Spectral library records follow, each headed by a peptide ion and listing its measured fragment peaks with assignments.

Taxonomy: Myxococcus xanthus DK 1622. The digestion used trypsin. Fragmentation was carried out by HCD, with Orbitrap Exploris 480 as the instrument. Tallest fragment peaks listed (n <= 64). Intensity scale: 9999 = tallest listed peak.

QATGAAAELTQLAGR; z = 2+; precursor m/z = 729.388
266.114;546
283.140;680 "b3-H2O"
284.123;867 "b3-NH3"
295.139;291
297.119;306
298.177;449
301.151;1456 "b3"
303.178;1562 "y3"
323.135;1177
340.159;410 "b4-H2O"
341.146;2912 "b4-NH3"
358.172;362 "b4"
368.195;259
372.189;469
384.188;858
394.171;411
403.219;868
411.199;935 "b5-H2O"
412.183;3764 "b5-NH3"
416.262;971 "y4"
429.209;621 "b5"
465.208;366
482.237;679 "b6-H2O"
483.220;2390 "b6-NH3"
500.248;584 "b6"
501.235;285
544.320;976 "y5"
553.278;413 "b7-H2O"
554.253;899 "b7-NH3"
610.333;404
614.322;279
645.368;3308 "y6"
682.315;272 "b8-H2O"
683.301;579 "b8-NH3"
693.354;282
700.328;286 "b8"
711.380;1617
720.384;9999 "precursor-H2O²⁺"
721.372;345
758.452;3347 "y7"
785.434;392
791.939;243
820.968;256
834.463;434
834.967;1241
857.479;372
869.490;378 "y8-H2O"
877.519;373
887.494;4748 "y8"
891.016;523
891.509;2505
940.522;258 "y9-H2O"
958.532;6996 "y9"
996.578;343
1011.555;260 "y10-H2O"
1024.527;344
1029.570;6918 "y10"
1100.605;1512 "y11"
1157.628;3833 "y12"
1214.677;285
1215.690;473
1258.676;4892 "y13"
1329.697;449
1330.718;330
Estimated probability: 99%

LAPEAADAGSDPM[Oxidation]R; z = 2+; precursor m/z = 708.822
284.126;782
298.140;1931 "int(APE)"
311.172;1120
355.210;1599 "y3-CH4SO"
369.178;1170 "int(APEA)"
419.208;2799 "y3"
484.204;1778 "int(PEAAD)"
503.216;807
535.211;4549
554.820;776
584.768;2126 "y12-CH4SO²⁺"
608.264;861
612.329;1544
614.298;960
616.764;9999 "y12²⁺"
627.985;631
652.281;739 "y13²⁺"
678.295;1751 "y6"
685.334;786
700.327;610
749.329;2090 "y7"
796.348;1470
800.356;973 "y8-CH4SO"
803.399;575
814.328;1219
821.363;969
825.325;610
864.356;1686 "y8"
871.395;781 "y9-CH4SO"
935.395;2091 "y9"
936.410;858
942.447;934
956.388;714
966.507;3783
1006.416;2890 "y10"
1069.424;1810
1232.525;798 "y12"
1233.524;904 "y12+i"
Estimated probability: 99%

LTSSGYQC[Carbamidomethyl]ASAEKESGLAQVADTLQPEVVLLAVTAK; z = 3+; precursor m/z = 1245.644
299.170;268 "int(AQV)"
319.199;657 "y3"
418.267;397 "y4"
489.303;848 "y5"
570.353;388 "y11²⁺"
570.861;460 "y11²⁺+i"
586.292;266
602.389;474 "y6"
625.381;400 "y12-H2O²⁺"
625.877;409 "y12-NH3²⁺"
715.483;527 "y7"
722.441;324
737.352;345 "b7"
814.547;422 "y8"
821.512;278
920.925;300 "b18²⁺"
929.425;299
968.413;415 "b9"
975.958;395 "b19-H2O²⁺"
984.953;928 "b19²⁺"
1020.488;396
1025.980;519 "b20-NH3²⁺"
1034.487;1058 "b20²⁺"
1056.475;270
1070.009;405 "b21²⁺"
1126.488;301 "b11"
1127.508;563 "b22²⁺"
1128.533;391
1139.703;9999 "y11"
1169.034;552 "b23-H2O²⁺"
1178.043;693 "b23²⁺"
1225.601;400 "b24-H2O²⁺"
1226.580;337
1234.599;484 "b24²⁺"
1235.081;586
1239.980;264 "precursor-NH3³⁺"
1240.616;350
1250.737;532 "y12-NH3"
1255.528;302 "b12"
1267.761;3486 "y12"
1289.604;373 "b25-H2O²⁺"
1293.686;360
1298.623;888 "b25²⁺"
1380.855;1315 "y13"
1382.844;311
1384.771;348
1385.251;272
1481.896;769 "y14"
1499.795;334 "y29²⁺"
1500.316;421
1500.746;496
1507.813;389
1512.675;318 "b14"
1596.920;1535 "y15"
1667.974;2123 "y16"
1669.939;871
1767.030;774 "y17"
1769.813;602 "b17"
1770.794;546
1840.847;597 "b18"
1842.867;339
1895.071;265 "y18"
1968.896;317 "b19"
2067.969;265 "b20"
Estimated probability: 99%